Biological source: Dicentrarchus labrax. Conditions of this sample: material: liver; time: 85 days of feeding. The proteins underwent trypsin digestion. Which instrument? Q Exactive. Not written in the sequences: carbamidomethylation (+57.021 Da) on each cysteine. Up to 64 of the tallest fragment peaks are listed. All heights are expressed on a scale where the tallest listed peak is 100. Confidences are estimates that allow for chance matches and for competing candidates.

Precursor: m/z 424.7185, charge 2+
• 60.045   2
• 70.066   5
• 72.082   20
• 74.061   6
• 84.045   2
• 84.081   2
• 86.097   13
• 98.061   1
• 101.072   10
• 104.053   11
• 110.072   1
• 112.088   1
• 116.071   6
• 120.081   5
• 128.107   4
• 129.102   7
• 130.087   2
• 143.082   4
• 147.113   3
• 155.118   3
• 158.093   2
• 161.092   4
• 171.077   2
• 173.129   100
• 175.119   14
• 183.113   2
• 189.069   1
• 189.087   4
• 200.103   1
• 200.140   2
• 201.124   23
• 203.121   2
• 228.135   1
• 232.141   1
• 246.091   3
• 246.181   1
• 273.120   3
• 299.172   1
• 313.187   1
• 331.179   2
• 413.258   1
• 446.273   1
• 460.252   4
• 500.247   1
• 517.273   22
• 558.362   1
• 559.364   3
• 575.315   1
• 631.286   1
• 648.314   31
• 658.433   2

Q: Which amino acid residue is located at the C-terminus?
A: The residue is arginine (R).

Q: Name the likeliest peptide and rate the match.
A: TVMGGLDR
Posterior probability: 99%
Competing matches: none

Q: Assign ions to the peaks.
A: V immonium 72.082; a1 74.061; L/I immonium 86.097; M immonium 104.053; R-NH3 immonium 112.088; y1-NH3 158.093; a2 173.129; y1 175.119; b2-H2O 183.113; int. MG 189.069; b2 201.124; int. GGL 228.135; int. MGG 246.091; y2-NH3 273.120; y4 460.252; y5-NH3 500.247; y5 517.273; y6-NH3 631.286; y6 648.314

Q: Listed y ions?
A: y1, y4, y5 and y6.

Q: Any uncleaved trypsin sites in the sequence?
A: It has none.

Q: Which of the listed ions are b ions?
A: b2.